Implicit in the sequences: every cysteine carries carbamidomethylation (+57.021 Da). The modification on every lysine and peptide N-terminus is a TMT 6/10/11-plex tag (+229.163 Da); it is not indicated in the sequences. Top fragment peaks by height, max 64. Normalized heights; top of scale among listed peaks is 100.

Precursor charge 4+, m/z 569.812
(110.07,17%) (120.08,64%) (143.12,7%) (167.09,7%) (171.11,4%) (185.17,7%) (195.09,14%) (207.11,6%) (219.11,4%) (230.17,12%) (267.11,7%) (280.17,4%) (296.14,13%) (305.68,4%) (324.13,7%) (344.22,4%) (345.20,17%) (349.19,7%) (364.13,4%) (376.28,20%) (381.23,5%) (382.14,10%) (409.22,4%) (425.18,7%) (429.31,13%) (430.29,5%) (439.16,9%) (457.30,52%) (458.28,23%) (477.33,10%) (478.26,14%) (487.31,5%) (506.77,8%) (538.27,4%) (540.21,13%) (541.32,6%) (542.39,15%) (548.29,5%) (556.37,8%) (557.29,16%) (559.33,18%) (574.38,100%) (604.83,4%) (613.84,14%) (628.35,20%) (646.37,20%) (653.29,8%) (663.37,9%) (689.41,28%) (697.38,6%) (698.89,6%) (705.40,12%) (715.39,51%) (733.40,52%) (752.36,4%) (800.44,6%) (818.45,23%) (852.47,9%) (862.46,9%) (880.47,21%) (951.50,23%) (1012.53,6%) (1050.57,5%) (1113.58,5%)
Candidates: {"DLTSSFAVITGHEDPTK": "99%"}
Explained intensity: 83%
Cleavages seen: 16 of 16
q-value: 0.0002
Protein match: uroporphyrinogen-III C-methyltransferase (Dhaf_3353, B8G2M1)
Position in protein: 136-152
Residues the ladder does not order: none
Fragment annotation: {"110.07": "H immonium", "120.08": "F immonium", "143.12": "internal AV-28", "167.09": "internal GH-28", "171.11": "internal AV", "195.09": "internal GH", "219.11": "internal FA", "230.17": "whole tag", "267.11": "internal HE", "296.14": "internal TGH", "324.13": "internal GHE", "345.20": "b1", "364.13": "internal HED-18", "376.28": "y1", "382.14": "internal HED", "409.22": "internal ITGH", "425.18": "internal TGHE", "430.29": "a2", "439.16": "internal GHED", "458.28": "b2", "477.33": "y2", "478.26": "y6(2+)", "506.77": "y7(2+)", "541.32": "b3-18", "548.29": "y8-18(2+)", "556.37": "y3-18", "557.29": "y8(2+)", "559.33": "b3", "574.38": "y3", "604.83": "y9-18(2+)", "613.84": "y9(2+)", "628.35": "b4-18", "646.37": "b4", "663.37": "y10(2+)", "689.41": "y4", "698.89": "y11(2+)", "705.40": "a5", "715.39": "b5-18", "733.40": "b5", "800.44": "y5-18", "818.45": "y5", "852.47": "a6", "862.46": "b6-18", "880.47": "b6", "951.50": "b7", "1012.53": "y7", "1050.57": "b8", "1113.58": "y8"}

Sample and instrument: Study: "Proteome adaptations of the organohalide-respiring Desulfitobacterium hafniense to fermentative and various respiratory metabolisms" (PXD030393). Derived from Desulfitobacterium hafniense DCB-2. Sample conditions: strain: DCB-2; material: cells; extract: OFF-Gel peptide fraction; fraction: 02. For digestion, trypsin was used. The instrument was Orbitrap Fusion Lumos, and the fragmentation method was HCD.